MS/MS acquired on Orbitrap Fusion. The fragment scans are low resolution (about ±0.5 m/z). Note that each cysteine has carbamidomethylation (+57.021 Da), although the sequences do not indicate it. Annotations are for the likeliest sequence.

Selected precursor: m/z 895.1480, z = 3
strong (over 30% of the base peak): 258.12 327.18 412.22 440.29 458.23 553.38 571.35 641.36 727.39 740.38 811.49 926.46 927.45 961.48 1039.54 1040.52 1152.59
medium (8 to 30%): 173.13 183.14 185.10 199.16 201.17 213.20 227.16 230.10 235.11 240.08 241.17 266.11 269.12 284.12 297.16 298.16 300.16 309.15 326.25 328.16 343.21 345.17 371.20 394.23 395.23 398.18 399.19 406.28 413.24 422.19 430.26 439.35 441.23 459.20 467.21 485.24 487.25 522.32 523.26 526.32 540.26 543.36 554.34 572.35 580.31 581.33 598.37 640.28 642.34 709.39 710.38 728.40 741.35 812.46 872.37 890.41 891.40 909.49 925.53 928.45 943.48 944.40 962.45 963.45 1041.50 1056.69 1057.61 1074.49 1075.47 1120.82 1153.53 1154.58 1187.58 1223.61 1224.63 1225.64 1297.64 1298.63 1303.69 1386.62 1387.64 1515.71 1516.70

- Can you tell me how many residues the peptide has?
  Peptide length = 25 residues.

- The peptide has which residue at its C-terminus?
  That is lysine (K).

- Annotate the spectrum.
  y2 +EK(+8.01) 284.12, y3 +Q 412.22, y4 +Q 540.26, y5 +T 641.36, y6 +V 740.38, y7 +A 811.49, y7++ 406.28, y8 +D 926.46, y9 +L 1039.54, y10 +L 1152.59, y11 +A 1223.61, y13 +EY 1515.71, b2 +SL 201.17, b4 +SG 345.17, b5 +L 458.23, b6 +L 571.35, b13 1297.64, y2-H2O 266.11, y3-H2O 394.23, y3-NH3 395.23, y4-NH3 523.26, b2-H2O 183.14, b4-H2O 327.18, b5-H2O 440.29, b6-H2O 553.38, a2 173.13, a5 430.26, a6 543.36, b5-H2O M+1 441.23, b5 M+1 459.20, b6-H2O M+1 554.34, b6 M+1 572.35, y5 M+1 642.34, y6 M+1 741.35, y7 M+1 812.46, y8 M+1 927.45, y9 M+1 1040.52, y10 M+1 1153.53, y11 M+1 1224.63, y13 M+1 1516.70

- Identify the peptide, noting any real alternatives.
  {"SLSGLLPAQTSLEYALLDAVTQQEK(+8.01)": 0.98}